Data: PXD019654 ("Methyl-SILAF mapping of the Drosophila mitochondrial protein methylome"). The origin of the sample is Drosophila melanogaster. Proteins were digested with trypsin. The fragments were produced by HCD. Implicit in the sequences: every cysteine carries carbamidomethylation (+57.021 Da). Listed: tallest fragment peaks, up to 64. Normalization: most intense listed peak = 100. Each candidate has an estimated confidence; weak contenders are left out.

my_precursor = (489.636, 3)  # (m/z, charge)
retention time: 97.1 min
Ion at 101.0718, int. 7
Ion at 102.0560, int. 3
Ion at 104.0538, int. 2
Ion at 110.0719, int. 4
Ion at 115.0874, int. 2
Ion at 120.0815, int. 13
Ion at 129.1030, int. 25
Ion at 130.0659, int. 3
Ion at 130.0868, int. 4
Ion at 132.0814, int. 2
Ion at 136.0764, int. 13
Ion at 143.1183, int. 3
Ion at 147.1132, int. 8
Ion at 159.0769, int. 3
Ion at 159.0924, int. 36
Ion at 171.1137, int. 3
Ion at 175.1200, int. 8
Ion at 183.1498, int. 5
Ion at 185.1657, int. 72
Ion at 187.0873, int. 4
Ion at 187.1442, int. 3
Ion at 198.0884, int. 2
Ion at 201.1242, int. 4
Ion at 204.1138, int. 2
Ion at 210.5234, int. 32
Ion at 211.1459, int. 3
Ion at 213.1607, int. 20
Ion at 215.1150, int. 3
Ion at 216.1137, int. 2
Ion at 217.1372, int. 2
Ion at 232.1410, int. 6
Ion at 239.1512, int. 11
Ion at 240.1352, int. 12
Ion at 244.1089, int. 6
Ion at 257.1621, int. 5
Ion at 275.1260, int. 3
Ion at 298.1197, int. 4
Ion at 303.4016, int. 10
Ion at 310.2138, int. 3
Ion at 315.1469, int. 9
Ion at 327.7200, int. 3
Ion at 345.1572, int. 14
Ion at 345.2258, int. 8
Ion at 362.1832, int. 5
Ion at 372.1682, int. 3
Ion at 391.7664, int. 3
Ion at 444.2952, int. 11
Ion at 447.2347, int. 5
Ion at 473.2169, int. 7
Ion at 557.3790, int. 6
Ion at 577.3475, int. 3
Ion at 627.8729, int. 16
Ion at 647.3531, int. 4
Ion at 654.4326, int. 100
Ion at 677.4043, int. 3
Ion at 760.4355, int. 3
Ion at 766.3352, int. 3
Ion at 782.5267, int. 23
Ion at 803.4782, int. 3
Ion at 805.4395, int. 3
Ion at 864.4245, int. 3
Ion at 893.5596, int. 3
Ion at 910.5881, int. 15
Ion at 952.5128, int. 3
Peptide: LVTGWQKPIVIGR (confidence 0.99)
Calculated monoisotopic mass: 1465.8769 Da; Matched intensity: 68%; Residues the ladder does not order: G4-W5
Peak labels:
y_1+: 175.1200
y_2+: 232.1410
y_3+: 345.2258
y_4+: 444.2952
y_5+: 557.3790
y_6+: 654.4326
y_6++: 327.7200
y_7+: 782.5267
y_7++: 391.7664
y_8+: 910.5881
y_10++: 577.3475
y_11++: 627.8729
y_12++: 677.4043
b_2+: 213.1607
y_2-NH3+: 215.1150
y_8-NH3+: 893.5596
a_2+: 185.1657
IG-CO internal: 143.1183
TG internal: 159.0769
IG internal: 171.1137
PI-CO internal: 183.1498
VT internal: 201.1242
PI internal: 211.1459
GW-CO internal: 216.1137
GW internal: 244.1089
QK internal: 257.1621
PIV internal: 310.2138
WQ internal: 315.1469
TGW internal: 345.1572
GWQ internal: 372.1682
TGWQ internal: 473.2169
immonium Q: 101.0718
immonium W: 159.0924